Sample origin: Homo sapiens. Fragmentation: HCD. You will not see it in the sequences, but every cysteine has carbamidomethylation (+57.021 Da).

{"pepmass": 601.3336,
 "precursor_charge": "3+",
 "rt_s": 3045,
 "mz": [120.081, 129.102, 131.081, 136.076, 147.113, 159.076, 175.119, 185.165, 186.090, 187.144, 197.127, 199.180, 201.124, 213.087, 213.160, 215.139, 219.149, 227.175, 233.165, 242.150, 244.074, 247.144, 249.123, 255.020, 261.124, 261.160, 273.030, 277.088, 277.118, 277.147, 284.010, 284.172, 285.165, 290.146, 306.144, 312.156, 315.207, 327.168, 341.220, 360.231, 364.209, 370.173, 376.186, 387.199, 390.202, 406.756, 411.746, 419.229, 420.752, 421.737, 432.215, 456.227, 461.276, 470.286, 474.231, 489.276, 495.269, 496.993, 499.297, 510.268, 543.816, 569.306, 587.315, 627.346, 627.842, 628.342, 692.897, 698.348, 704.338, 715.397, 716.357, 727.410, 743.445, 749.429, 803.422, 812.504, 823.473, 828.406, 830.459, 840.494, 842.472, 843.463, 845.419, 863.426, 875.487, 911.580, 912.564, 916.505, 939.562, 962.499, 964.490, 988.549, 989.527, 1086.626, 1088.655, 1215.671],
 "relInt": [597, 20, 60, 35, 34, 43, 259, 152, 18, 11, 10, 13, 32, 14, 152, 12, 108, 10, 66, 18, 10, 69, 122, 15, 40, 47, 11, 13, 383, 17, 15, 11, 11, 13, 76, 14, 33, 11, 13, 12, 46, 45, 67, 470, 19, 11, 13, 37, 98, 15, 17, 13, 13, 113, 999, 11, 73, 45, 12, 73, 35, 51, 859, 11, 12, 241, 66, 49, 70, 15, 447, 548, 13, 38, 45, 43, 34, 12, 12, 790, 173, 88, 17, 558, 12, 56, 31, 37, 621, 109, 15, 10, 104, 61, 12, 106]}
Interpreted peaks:
175.119 y1 +R
290.146 y2 +D
387.199 y3 +P
474.231 y4 +S
587.315 y5 +L
716.357 y6 +E
863.426 y7 +F
432.215 y7(2+)
962.499 y8 +V
285.165 b2 +RQ
499.297 b4 +LT
628.342 b5 +E
727.410 b6 +V
364.209 b6(2+)
840.494 b7 +L
420.752 b7(2+)
939.562 b8 +V
470.286 b8(2+)
1086.626 b9 +F
543.816 b9(2+)
1215.671 b10 +E
370.173 y3-NH3
569.306 y5-H2O
698.348 y6-H2O
845.419 y7-H2O
823.473 b7-NH3
411.746 b7-H2O(2+)
461.276 b8-H2O(2+)
812.504 a7
185.165 internal-VL-CO
187.144 internal-LT-CO
197.127 internal-LT-H2O
201.124 internal-LS
213.087 internal-PD
213.160 internal-VL
215.139 internal-LT
219.149 internal-VF-CO
242.150 internal-QL
247.144 internal-VF
249.123 internal-FE-CO
277.118 internal-FE
360.231 internal-LVF
376.186 internal-VFE
390.202 internal-FEL
120.081 imm(F)
Likeliest peptide: RQLTEVLVFELSPDR - secure
Chemical formula: C80H132N22O25 | Matched intensity: 83% | Protein: Exocyst complex component 8 (EXOC8, Q8IYI6) | Position in protein: 388-402 | Precursor neutral mass: 1800.979 Da | Stretches of unproven order: R1-Q2, L3-T4